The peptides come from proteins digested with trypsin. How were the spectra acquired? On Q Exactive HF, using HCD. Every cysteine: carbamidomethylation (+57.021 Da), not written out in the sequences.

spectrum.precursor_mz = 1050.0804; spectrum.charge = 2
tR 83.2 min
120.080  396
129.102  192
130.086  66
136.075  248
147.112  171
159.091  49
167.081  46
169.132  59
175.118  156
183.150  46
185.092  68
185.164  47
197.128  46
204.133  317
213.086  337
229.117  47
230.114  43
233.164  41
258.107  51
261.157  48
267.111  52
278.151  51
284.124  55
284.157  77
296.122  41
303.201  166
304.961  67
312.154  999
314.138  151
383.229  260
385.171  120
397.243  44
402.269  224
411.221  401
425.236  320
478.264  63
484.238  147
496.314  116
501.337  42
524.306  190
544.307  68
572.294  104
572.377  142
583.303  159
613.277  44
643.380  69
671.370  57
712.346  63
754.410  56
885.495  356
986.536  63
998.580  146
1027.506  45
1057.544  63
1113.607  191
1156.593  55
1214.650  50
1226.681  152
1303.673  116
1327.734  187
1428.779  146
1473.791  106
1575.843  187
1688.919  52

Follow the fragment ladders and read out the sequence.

Taking the precursor at m/z 1050.0804 with its charge of 2+, we get a neutral mass of 2098.146 Da.

Stepping through the y ions from the C-terminus, beginning from water plus a proton (19.018):
y1 147.112: +128.094 = K
y2 204.133: +57.021 = G
y3 303.201: +99.068 = V
y4 402.269: +99.068 = V
y5 501.337: +99.068 = V
y6 572.377: +71.040 = A
y? 885.495: +313.118 = unidentified residues
y? 998.580: +113.085 = L/I
y? 1113.607: +115.027 = D
y? 1226.681: +113.074 = L/I
y? 1327.734: +101.053 = T
y? 1428.779: +101.045 = T
y? 1575.843: +147.064 = F
y? 1688.919: +113.076 = L/I
What is left from the last y ion to MH+: 410.23 = unidentified residues

b series read N-terminus first; origin at a proton (1.007):
b2 197.128: +196.121 = a gap that fits P + V (order open)
b3 312.154: +115.026 = D
b4 411.221: +99.067 = V
b5 524.306: +113.085 = L/I
b6 671.370: +147.064 = F
b? 986.536: +315.166 = unidentified residues
b? 1214.650: +228.114 = a gap that fits D + L/I, or E + V (order open)

Result: [196.121]DVLFTTLDL[313.118]AVVVGK, incomplete where a mass is shown. Mass does not tell L from I, so L stands for either.

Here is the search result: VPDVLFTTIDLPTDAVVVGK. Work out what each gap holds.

196.121: VP, 196.121 by calculation
313.118: PTD, 313.127 by calculation
Total: 2098.156 Da calculated, 2098.146 Da from the precursor.

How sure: confident
Labelled peaks:
120.08 Imm-F
129.10 y(1)-H2O
130.09 y(1)-NH3
147.11 y(1)
169.13 a(2)
185.09 internal PD-CO
197.13 b(2)
204.13 y(2)
213.09 internal PD
229.12 internal ID
233.16 internal LF-CO
261.16 internal LF
284.16 a(3)
303.20 y(3)
312.15 b(3)
383.23 a(4)
385.17 internal PTDA
402.27 y(4)
411.22 b(4)
425.24 internal PDVL
484.24 internal PTDAV
501.34 y(5)
524.31 b(5)
572.38 y(6)
583.30 internal PTDAVV
643.38 a(6)
671.37 b(6)
754.41 b(7)-H2O
885.50 y(9)
986.54 b(9)
998.58 y(10)
1113.61 y(11)
1214.65 b(11)
1226.68 y(12)
1327.73 y(13)
1428.78 y(14)
1575.84 y(15)
1688.92 y(16)